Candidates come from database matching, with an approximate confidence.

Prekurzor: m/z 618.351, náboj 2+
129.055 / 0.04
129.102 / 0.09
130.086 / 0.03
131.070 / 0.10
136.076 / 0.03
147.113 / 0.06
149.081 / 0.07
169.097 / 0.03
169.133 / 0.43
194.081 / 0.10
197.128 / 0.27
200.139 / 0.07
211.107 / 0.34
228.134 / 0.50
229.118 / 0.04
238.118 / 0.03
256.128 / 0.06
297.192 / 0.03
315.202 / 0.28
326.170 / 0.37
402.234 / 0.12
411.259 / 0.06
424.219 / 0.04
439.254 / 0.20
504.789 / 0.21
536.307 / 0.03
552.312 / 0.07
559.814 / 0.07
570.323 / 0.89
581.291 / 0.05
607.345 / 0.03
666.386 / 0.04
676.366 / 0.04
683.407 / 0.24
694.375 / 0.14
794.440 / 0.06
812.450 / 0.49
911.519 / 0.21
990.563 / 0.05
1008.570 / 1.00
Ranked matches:
* VQPVELPASPAK - secure, 99%
PTMs: none; Chemical formula: C56H94N14O17; Share of listed intensity explained: 91%; Bonds covered: 8 of 11; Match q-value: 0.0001; Protein match: TATA element modulatory factor 1 TATA binding domain-containing protein (AXG93_3017s1040, A0A176WHG9); Species: Marchantia polymorpha; Measured neutral mass: 1234.687 Da; Stretches of unproven order: V1-Q2, P7-A8, P10-A11
Peak identities: y1 at 147.113, y3 at 315.202, y4 at 402.234, y6 at 570.323, y7 at 683.407, y8 at 812.450, y9 at 911.519, y10 at 1008.570, y10++ at 504.789, b2 at 228.134, b6 at 666.386, y1-H2O at 129.102, y1-NH3 at 130.086, y6-H2O at 552.312, y8-H2O at 794.440, y10-H2O at 990.563, y11-H2O++ at 559.814, b2-NH3 at 211.107, a2 at 200.139, a3 at 297.192, int. PA at 169.097, int. PV-CO at 169.133, int. PV at 197.128, int. VE at 229.118, int. PAS-H2O at 238.118, int. PAS at 256.128, int. PVE at 326.170, int. PASPA at 424.219, int. PVEL at 439.254, int. PVELP at 536.307, int. PVELPA at 607.345

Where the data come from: The sample material stems from Marchantia polymorpha. Proteolytic enzyme: trypsin. Instrument: Orbitrap Exploris 480; fragmentation: HCD.